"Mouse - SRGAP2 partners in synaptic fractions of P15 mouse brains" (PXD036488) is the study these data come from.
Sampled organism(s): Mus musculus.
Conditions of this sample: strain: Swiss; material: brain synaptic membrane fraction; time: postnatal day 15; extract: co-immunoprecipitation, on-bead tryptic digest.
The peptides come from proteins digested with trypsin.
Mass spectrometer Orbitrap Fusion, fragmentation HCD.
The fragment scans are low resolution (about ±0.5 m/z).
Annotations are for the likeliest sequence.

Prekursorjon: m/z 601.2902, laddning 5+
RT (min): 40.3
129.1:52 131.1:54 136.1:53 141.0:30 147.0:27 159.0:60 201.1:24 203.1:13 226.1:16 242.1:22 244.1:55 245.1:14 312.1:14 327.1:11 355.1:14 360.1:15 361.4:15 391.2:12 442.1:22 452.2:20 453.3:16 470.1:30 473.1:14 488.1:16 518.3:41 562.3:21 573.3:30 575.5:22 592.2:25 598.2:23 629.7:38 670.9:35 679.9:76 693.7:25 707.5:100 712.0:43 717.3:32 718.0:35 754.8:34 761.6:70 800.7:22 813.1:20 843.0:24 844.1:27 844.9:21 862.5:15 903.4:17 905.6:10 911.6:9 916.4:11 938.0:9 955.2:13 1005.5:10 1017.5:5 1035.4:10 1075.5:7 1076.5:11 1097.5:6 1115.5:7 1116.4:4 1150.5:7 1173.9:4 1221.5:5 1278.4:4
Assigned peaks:
129.1  y1-H2O
131.1  a2
136.1  immonium Y
141.0  b2-H2O
147.0  y1
159.0  b2
226.1  y2-H2O
244.1  y2
391.2  y3
470.1  b5-H2O
488.1  b5
518.3  y8^2+
562.3  y13^3+
679.9  y11^2+
693.7  y17^3+
717.3  y18^3+
761.6  y12^2+
843.0  y13^2+
911.6  y14^2+
916.4  y7-H2O
955.2  y15^2+
1017.5  y8-H2O
1035.4  y8
1075.5  y18^2+
1076.5  b11-H2O
1150.5  y9
1221.5  y10
Candidates, best first:
1) GTESLDHLAGLSHYYHADTSYRHFPK: 99%
Modified residues: none | Elemental formula: C135H192N38O41 | Theoretical neutral mass: 3001.4107 Da | Matched intensity: 50% | Bond coverage: 15 of 25 | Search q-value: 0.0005 | Order not fixed by the main ion series: G1-T2, E3-L5, D6-L8, G10-L11, T19-H23